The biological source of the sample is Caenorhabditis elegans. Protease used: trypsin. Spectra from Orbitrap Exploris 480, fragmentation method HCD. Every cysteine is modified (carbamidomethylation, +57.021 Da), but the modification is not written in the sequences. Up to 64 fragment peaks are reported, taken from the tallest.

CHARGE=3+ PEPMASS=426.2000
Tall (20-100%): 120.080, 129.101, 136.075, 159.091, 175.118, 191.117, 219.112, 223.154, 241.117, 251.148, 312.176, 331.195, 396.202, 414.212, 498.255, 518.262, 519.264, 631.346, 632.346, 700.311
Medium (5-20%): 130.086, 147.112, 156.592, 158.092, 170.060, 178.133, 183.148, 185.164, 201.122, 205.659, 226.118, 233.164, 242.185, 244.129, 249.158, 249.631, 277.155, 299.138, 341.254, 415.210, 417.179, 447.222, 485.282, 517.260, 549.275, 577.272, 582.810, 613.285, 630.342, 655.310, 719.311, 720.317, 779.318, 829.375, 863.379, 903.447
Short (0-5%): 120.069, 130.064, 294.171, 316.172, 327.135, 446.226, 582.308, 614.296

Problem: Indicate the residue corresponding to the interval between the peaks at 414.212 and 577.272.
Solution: A gap of 163.060 fits tyrosine (Y), residue mass 163.063.

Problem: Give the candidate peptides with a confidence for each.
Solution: HLYYSDWHR
Posterior probability: 0.99
Next best: none

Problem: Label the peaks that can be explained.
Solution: 136.08 Y immonium; 156.59 y2++; 158.09 y1-NH3; 159.09 W immonium; 175.12 y1; 223.15 a2; 241.12 y3-NH3++; 249.63 y3++; 251.15 b2; 312.18 y2; 396.20 b3-H2O; 414.21 b3; 498.26 y3; 549.28 a4; 577.27 b4; 613.29 y4; 700.31 y5; 863.38 y6

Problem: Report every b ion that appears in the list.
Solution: b2, b3 and b4.

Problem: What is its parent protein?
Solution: Nidogen (nid-1, Q93791), residues 1416 to 1424.

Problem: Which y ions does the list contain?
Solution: y1, y2, y3, y4, y5 and y6.

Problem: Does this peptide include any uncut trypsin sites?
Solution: No, none.